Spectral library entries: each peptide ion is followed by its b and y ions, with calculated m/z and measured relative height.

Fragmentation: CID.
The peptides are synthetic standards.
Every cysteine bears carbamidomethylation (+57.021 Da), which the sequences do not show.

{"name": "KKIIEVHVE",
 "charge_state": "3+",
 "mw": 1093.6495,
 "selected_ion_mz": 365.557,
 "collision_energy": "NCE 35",
 "moz": [612.299, 483.785, 483.365, 474.305, 424.771, 419.737, 384.188, 370.281, 356.242, 306.653, 257.197, 247.129, 242.186, 185.644, 148.060, 129.102],
 "h": [25, 25, 89, 91, 42, 4, 8, 8, 42, 8, 2, 53, 9, 100, 92, 9],
 "ann": ["y5", "y8++", "b4", "b8++", "b7++", "y7++", "y3", "b3", "b6++", "y5++", "b2", "y2", "b4++", "b3++", "y1", "b2++"]}

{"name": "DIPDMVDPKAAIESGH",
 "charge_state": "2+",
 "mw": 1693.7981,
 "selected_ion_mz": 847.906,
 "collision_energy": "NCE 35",
 "moz": [1539.736, 1466.694, 1395.682, 1369.642, 1266.640, 1254.615, 1153.556, 1123.574, 1082.519, 1024.506, 1011.482, 909.479, 883.387, 812.426, 790.393, 786.334, 770.372, 741.861, 733.851, 698.345, 685.324, 684.331, 671.307, 633.824, 627.811, 613.294, 577.282, 572.238, 542.257, 512.757, 441.198, 429.173, 300.130],
 "h": [4, 3, 2, 1, 2, 2, 2, 6, 1, 11, 2, 56, 1, 12, 19, 12, 4, 6, 100, 2, 3, 4, 6, 1, 8, 3, 1, 4, 3, 2, 2, 3, 2],
 "ann": ["b15", "y14", "b13", "y13", "b12", "y12", "b11", "y11", "b10", "y10", "b9", "y9", "b8", "y8", "y15++", "b7", "b15++", "b14++", "y14++", "b13++", "y13++", "y7", "b6", "b12++", "y12++", "y6", "b11++", "b5", "y5", "y10++", "b4", "y4", "y3"]}

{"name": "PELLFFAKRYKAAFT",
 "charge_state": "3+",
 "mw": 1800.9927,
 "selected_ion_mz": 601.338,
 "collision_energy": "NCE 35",
 "moz": [1055.600, 984.562, 856.468, 852.977, 841.974, 788.456, 768.440, 732.922, 731.914, 700.366, 697.403, 675.372, 551.824, 537.303, 528.303, 492.785, 453.271, 340.187, 267.134, 227.103],
 "h": [1, 1, 1, 68, 17, 100, 15, 15, 61, 3, 4, 27, 4, 1, 6, 3, 4, 14, 3, 18],
 "ann": ["y9", "y8", "y7", "y14++", "b14++", "y13++", "b13++", "b12++", "y12++", "y6", "b11++", "y11++", "b9++", "y5", "y9++", "y8++", "b4", "b3", "y2", "b2"]}

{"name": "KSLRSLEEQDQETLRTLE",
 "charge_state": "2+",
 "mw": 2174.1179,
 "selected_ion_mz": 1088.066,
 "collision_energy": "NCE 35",
 "moz": [1690.813, 1657.839, 1603.781, 1490.697, 1443.707, 1361.654, 1314.665, 1232.612, 1186.606, 1104.553, 1071.579, 1024.019, 1014.540, 989.526, 980.503, 957.998, 943.521, 923.961, 907.474, 861.468, 845.910, 829.423, 814.478, 802.394, 772.881, 745.852, 732.425, 722.357, 685.436, 681.331, 657.836, 631.377, 572.352, 536.293, 518.293, 485.319],
 "h": [8, 2, 4, 4, 11, 15, 3, 11, 100, 5, 12, 34, 21, 71, 6, 5, 21, 21, 12, 5, 3, 5, 21, 1, 95, 4, 13, 2, 3, 6, 3, 3, 3, 3, 3, 3],
 "ann": ["y14", "b14", "y13", "y12", "b12", "y11", "b11", "y10", "b10", "y9", "b9", "y17++", "b17++", "y8", "y16++", "b16++", "b8", "y15++", "b15++", "y7", "y14++", "b14++", "b7", "y13++", "b13++", "y12++", "y6", "b12++", "b6", "y11++", "b11++", "y5", "b5", "b9++", "y4", "b4"]}